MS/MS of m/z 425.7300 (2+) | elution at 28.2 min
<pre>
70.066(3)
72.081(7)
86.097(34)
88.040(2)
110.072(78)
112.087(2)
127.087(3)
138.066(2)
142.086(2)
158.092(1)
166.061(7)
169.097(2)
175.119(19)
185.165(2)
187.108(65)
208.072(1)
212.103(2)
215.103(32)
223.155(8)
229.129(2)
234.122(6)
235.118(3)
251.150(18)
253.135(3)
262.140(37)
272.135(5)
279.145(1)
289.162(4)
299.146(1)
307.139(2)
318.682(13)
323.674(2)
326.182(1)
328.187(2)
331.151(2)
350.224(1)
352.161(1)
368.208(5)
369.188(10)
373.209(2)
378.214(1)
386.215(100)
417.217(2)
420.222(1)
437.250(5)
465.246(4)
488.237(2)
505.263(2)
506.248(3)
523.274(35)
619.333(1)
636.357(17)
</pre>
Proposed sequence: DVLHPNR
Assignment confidence: high, 98%
Could also be: none
Modified residues: none
Chemical formula: C36H59N13O11
Monoisotopic mass: 849.4457 Da
Matched intensity: 91%
From protein: Small ribosomal subunit protein eS24A (RPS24A, P0CX31)
Position in protein: 26-32
Fragment annotation: y1 at 175.119, y2 at 289.162, y3 at 386.215, y4 at 523.274, y4^2+ at 262.140, y5 at 636.357, y5^2+ at 318.682, b2 at 215.103, b3 at 328.187, b4 at 465.246, y1-NH3 at 158.092, y2-NH3 at 272.135, y3-NH3 at 369.188, y4-H2O at 505.263, y4-NH3 at 506.248, y5-NH3 at 619.333, a1 at 88.040, a2 at 187.108, a4 at 437.250, prec-NH3^2+ at 417.217, internal PN at 212.103, internal LH-CO at 223.155, internal HP at 235.118, internal LH at 251.150, immonium P at 70.066, immonium V at 72.081, immonium L/I at 86.097, immonium H at 110.072, immonium R-NH3 at 112.087

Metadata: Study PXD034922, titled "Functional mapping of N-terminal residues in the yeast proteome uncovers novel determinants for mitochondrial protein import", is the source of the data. The analysed material came from Saccharomyces cerevisiae. Experimental condition: strain: BY4741; material: cells; genotype: ARD1-protein A tagged; treatment: bait Ard1p (NatA); extract: IgG affinity purification of translating ribosomes (sel-TRAP). The sample was digested using trypsin. Run on Q Exactive, fragmented with HCD.